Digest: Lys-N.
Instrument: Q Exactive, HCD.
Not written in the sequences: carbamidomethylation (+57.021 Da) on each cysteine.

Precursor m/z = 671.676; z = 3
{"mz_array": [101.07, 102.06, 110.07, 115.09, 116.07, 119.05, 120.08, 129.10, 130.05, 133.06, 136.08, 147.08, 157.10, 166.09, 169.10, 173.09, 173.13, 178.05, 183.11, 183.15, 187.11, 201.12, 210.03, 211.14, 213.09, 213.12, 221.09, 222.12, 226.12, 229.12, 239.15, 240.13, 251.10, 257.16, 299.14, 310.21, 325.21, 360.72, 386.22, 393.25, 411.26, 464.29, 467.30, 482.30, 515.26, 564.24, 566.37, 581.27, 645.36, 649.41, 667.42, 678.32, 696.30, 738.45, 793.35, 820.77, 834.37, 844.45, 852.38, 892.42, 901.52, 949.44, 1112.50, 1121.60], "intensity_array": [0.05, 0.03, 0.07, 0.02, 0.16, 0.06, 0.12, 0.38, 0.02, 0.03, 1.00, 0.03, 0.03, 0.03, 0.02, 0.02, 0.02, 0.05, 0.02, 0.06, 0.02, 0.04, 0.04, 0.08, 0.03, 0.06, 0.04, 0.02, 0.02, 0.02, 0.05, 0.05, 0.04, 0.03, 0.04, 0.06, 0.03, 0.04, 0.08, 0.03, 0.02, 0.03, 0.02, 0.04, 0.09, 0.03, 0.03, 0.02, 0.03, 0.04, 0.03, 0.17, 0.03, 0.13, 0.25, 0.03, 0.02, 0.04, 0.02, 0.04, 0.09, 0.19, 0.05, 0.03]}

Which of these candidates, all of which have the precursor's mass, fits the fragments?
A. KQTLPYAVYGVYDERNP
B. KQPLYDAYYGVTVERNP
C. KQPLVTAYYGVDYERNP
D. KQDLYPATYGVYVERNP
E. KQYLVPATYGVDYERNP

KQPLVTAYYGVDYERNP, labeled C. Series b and y, matched ions: 10 for A, 5 for B, 15 for C, 4 for D and 11 for E.

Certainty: 99%
Marked peaks: {"Q immonium": 101.07, "E immonium": 102.06, "y1": 116.07, "internal GV-CO": 129.10, "Y immonium": 136.08, "internal GV": 157.10, "b3-NH3(2+)": 169.10, "internal TA": 173.09, "internal VT-CO": 173.13, "internal VT-H2O": 183.11, "internal PL-CO": 183.15, "internal VT": 201.12, "internal PL": 211.14, "y2-NH3": 213.09, "internal YG": 221.09, "internal QP": 226.12, "b2-H2O": 239.15, "b2-NH3": 240.13, "b2": 257.16, "internal PLV": 310.21, "b6-H2O(2+)": 325.21, "b7-H2O(2+)": 360.72, "y3": 386.22, "internal PLVT": 411.26, "b4": 467.30, "internal PLVTA": 482.30, "y4": 515.26, "internal DYER": 564.24, "b5": 566.37, "internal PLVTAY": 645.36, "b6-H2O": 649.41, "b6": 667.42, "y5": 678.32, "b7": 738.45, "y6": 793.35, "y7": 892.42, "b8": 901.52, "y8": 949.44, "y9": 1112.50, "b10": 1121.60}